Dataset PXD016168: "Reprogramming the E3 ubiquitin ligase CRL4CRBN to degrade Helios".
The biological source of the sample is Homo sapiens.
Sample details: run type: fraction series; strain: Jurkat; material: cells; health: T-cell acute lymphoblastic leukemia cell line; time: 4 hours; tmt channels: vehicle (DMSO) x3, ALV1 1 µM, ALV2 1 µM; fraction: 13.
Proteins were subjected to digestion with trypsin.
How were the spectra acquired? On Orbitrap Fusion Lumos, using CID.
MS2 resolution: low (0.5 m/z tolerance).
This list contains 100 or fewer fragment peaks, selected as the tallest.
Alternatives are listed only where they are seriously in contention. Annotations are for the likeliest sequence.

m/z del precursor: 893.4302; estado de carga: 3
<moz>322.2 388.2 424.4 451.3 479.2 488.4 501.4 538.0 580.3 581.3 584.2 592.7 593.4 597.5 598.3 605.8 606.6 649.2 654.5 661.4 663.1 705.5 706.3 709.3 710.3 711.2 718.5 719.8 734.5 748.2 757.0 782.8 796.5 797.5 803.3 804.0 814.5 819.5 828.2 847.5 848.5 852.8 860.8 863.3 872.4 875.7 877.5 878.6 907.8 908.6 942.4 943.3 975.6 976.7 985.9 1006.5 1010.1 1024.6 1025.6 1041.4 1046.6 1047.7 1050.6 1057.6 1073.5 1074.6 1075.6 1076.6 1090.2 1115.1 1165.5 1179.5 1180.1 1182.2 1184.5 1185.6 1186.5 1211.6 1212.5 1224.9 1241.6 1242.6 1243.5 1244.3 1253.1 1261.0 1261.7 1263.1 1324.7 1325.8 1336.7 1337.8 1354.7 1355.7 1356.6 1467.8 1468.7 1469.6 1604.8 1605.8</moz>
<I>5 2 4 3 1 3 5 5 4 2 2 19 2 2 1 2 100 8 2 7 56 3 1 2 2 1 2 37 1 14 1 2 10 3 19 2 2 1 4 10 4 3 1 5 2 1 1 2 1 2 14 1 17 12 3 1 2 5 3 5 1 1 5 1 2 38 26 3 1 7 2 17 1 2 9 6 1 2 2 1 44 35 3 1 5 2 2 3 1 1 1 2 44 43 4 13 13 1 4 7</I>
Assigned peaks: 322.2 (y2), 451.3 (y3), 501.4 (b3), 580.3 (y4), 581.3 (y4 isotope), 592.7 (y9++), 606.6 (b9++), 661.4 (b4), 663.1 (b10++), 718.5 (b5), 719.8 (b11++), 748.2 (b12++), 796.5 (y6), 797.5 (y6 isotope), 803.3 (y13++), 828.2 (b13++), 847.5 (b6), 848.5 (b6 isotope), 942.4 (b15++), 975.6 (b7), 976.7 (b7 isotope), 1024.6 (y8), 1025.6 (y8 isotope), 1074.6 (b8), 1075.6 (b8 isotope), 1179.5 (b19++), 1184.5 (y9), 1185.6 (y9 isotope), 1211.6 (b9), 1241.6 (y10), 1242.6 (y10 isotope), 1354.7 (y11), 1355.7 (y11 isotope), 1467.8 (y12), 1468.7 (y12 isotope), 1604.8 (y13)
Rank 1: (+229.16)-SALC(+57.02)GEQVHILGC(+57.02)EVSEEEFR
Assignment confidence: high
Modified residues: a TMT 6/10/11-plex tag on the N-terminus, carbamidomethylation on C4 and carbamidomethylation on C13 | Calculated monoisotopic mass: 2677.2679 Da | Error: +0.3 ppm | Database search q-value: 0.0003 | Source protein: Elongator complex protein 5 (ELP5, Q8TE02) | Position in protein: 33-53 | Taxon: Homo sapiens | Order taken from the database: S1-L3, E14-V15, S16-E17, F20-R21